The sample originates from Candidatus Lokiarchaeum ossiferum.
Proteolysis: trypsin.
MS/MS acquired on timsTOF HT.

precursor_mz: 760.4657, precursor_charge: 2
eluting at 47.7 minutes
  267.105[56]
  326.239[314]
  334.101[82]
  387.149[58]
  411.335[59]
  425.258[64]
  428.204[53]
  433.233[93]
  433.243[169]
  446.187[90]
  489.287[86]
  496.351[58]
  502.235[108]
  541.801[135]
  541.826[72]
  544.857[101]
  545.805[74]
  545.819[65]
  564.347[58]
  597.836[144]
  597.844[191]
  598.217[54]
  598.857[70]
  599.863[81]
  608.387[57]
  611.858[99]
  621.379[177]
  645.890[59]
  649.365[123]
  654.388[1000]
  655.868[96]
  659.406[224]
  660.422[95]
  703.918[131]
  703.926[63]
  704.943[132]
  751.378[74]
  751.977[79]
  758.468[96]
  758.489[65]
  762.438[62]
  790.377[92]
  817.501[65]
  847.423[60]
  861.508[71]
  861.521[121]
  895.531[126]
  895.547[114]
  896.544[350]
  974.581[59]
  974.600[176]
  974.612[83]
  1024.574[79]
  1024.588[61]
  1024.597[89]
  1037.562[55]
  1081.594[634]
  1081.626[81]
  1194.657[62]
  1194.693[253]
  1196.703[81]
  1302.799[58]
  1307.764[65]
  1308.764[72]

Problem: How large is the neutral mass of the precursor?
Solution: 1518.917 Da; that is (m/z − 1.00728) times 2.

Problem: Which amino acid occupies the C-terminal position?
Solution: Lysine, K.

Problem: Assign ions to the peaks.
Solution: 433.243 (y4), 659.406 (y6), 758.468 (y7), 895.531 (y8), 1024.574 (y9), 1081.594 (y10), 1194.693 (y11), 597.844 (y11^2), 1307.764 (y12), 654.388 (y12^2), 703.926 (y13^2), 326.239 (b3), 496.351 (b5), 762.438 (b7), 861.521 (b8), 974.600 (b9), 1302.799 (b12), 267.105 (EH internal), 1308.764 (y12 13C)

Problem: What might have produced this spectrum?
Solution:
* LVLLGEHVLITNAK: 99%

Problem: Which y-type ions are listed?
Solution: y4, y6, y7, y8, y9, y10, y11, y12 and y13.